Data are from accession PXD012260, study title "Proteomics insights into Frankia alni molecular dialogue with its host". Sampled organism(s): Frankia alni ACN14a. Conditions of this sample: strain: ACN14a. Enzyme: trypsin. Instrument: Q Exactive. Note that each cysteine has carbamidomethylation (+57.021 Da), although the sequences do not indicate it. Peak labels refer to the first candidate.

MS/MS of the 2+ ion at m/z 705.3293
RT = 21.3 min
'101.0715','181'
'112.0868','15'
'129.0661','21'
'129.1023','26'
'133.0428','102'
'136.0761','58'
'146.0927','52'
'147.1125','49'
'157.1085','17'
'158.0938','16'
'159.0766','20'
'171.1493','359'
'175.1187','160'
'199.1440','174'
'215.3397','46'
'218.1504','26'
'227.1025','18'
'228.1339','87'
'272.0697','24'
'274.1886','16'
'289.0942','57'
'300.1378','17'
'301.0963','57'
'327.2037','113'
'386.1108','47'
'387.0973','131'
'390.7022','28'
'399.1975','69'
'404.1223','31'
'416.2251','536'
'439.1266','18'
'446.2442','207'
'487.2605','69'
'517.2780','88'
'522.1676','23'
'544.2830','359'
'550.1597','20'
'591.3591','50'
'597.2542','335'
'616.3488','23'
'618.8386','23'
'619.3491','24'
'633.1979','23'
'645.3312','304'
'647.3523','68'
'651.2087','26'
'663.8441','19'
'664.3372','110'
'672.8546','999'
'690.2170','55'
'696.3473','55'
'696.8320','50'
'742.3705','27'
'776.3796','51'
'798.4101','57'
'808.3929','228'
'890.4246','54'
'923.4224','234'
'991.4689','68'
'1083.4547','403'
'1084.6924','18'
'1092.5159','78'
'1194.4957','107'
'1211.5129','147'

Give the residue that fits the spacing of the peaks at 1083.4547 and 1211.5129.
The distance between the peaks is 128.0582, which fits the residue mass of glutamine (Q), 128.0586.

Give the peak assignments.
y1 +R 175.1187, y4 +PGS 416.2251, y5 +A 487.2605, y6 +G 544.2830, y7 +T 645.3312, y8 +Y 808.3929, y9 +D 923.4224, y10 +C 1083.4547, y11 +Q 1211.5129, b2 +VV 199.1440, b3 +Q 327.2037, y1-H2O 157.1085, y1-NH3 158.0938, y4-NH3 399.1975, y11-H2O(2+) 597.2542, a2 171.1493, internal GA 129.0661, internal TG 159.0766, internal VQ 228.1339, internal QC 289.0942, internal QCD 404.1223, internal CDY 439.1266, immonium Q 101.0715, immonium R-NH3 112.0868, immonium C(cam) 133.0428, immonium Y 136.0761

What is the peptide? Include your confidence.
VVQCDYTGAPGSR (prob. 0.99)

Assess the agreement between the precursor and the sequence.
theoretical_mz=705.3275; error=+2.5 ppm.